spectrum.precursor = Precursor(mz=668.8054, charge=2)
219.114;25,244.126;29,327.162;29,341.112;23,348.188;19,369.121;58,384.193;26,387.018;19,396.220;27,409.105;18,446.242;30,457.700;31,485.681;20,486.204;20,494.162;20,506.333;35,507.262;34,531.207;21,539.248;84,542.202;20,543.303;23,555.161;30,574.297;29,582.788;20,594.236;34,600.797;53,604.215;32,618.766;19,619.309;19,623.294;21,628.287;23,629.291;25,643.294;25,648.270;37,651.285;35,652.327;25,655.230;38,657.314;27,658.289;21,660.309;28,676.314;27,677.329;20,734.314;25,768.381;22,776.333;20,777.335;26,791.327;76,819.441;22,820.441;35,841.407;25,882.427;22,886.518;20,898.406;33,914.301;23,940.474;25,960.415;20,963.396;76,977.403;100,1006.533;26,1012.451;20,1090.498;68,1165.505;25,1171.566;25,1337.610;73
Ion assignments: {"a2": 219.114, "y2-NH3": 244.126, "y4": 539.248, "b5-H2O": 643.294, "y5-H2O": 658.289, "y5": 676.314, "y6": 791.327, "y7": 977.403, "b8-CH4SO": 1012.451, "y8": 1090.498, "y9-H2O": 1171.566}
Best candidate: M[Oxidation]VLWDHDYNK
Probability correct: 99%
Mods: oxidation on M1; Cleavages seen: 5 of 9; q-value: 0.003; Measured neutral mass: 1335.596 Da; Residues the ladder does not order: M1-V2, D7-K10

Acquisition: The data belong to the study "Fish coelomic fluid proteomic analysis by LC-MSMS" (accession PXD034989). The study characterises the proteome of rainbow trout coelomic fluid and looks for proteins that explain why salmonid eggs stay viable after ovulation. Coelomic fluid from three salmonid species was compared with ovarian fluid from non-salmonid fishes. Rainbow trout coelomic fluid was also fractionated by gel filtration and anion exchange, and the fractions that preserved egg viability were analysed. The protease used was trypsin. Source instrument: timsTOF Pro.